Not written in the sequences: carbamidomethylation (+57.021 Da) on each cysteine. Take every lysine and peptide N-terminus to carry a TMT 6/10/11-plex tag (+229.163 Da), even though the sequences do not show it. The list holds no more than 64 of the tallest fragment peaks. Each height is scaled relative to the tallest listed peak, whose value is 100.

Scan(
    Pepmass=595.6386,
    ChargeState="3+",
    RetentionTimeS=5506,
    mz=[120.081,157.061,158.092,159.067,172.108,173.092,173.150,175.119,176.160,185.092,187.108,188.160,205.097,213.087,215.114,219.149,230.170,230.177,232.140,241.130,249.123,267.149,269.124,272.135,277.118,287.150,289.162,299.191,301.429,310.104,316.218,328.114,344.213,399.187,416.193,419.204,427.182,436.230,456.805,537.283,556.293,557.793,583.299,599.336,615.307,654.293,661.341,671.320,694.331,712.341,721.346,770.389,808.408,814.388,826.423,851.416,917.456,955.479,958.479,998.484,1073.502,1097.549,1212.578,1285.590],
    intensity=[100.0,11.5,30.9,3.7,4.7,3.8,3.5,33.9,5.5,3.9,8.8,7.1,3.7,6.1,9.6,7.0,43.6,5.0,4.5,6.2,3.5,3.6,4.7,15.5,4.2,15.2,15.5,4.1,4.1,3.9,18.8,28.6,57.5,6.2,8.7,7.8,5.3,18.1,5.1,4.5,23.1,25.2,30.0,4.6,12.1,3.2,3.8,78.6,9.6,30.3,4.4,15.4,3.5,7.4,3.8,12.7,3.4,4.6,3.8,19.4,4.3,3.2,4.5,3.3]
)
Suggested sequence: NPDDVFREFFGGR (confident, 99%)
Molecular formula: C78[13C]4H118N21[15N]O23 | Calculated monoisotopic mass: 1783.8845 Da | Precursor mass error: +5.3 ppm | Matched intensity: 81% | Backbone bonds with an ion: 11 of 12 | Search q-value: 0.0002 | Source protein: DnaJ homolog subfamily B member 6 (Dnajb6, O54946) | Residues: 96-108 | Measured neutral mass: 1783.894 Da
Interpreted peaks: 175.119 (y1+), 232.140 (y2+), 289.162 (y3+), 436.230 (y4+), 583.299 (y5+), 712.341 (y6+), 557.793 (y9++), 615.307 (y10++), 721.346 (y12++), 344.213 (b1+), 556.293 (b3+), 671.320 (b4+), 770.389 (b5+), 917.456 (b6+), 537.283 (b7++), 158.092 (y1-NH3+), 215.114 (y2-NH3+), 272.135 (y3-NH3+), 419.204 (y4-NH3+), 694.331 (y6-H2O+), 851.416 (y7-NH3+), 998.484 (y8-NH3+), 1097.549 (y9-NH3+), 1212.578 (y10-NH3+), 654.293 (b4-NH3+), 316.218 (a1+), 185.092 (internal PD-CO), 205.097 (internal FG), 213.087 (internal PD), 249.123 (internal EF-CO), 277.118 (internal EF), 328.114 (internal PDD), 427.182 (internal PDDV), 120.081 (immonium F), 230.170 (tag ion)

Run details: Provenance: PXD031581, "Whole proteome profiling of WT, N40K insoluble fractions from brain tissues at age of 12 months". Species of origin: Mus musculus. Recorded for this sample: run type: fraction series; material: hippocampus; time: 12 months of age; extract: RIPA-insoluble fraction (8 M urea, 2% SDS); tmt mix: wild type and N40K transgenic; fraction: 25. Protease used: trypsin. The fragmentation method was HCD, and the measurements were made on Q Exactive HF.